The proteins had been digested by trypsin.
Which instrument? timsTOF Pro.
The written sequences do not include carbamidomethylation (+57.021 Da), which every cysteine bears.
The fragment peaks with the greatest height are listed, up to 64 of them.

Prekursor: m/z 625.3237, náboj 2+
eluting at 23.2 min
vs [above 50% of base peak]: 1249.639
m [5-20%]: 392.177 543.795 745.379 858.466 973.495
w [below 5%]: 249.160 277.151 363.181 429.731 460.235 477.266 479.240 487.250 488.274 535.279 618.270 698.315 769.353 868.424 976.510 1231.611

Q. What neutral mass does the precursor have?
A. The m/z less the proton mass (1.00728), all multiplied by 2, is 1248.633 Da.

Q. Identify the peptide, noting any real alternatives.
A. YLDLERPSEK
Reliability: 99%

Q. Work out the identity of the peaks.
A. 249.160 a2; 277.151 b2; 363.181 y3; 392.177 b3; 429.731 y7++; 460.235 y4; 479.240 b8-NH3++; 487.250 y8++; 535.279 y9-NH3++; 543.795 y9++; 745.379 y6; 858.466 y7; 973.495 y8; 1249.639 parent

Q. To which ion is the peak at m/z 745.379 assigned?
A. For m/z 745.379, the assignment is y6: the last 6 residues (ERPSEK), charge 1+.

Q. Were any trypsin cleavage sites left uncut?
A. None were missed.

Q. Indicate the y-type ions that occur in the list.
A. y3, y4, y6, y7, y8 and y9.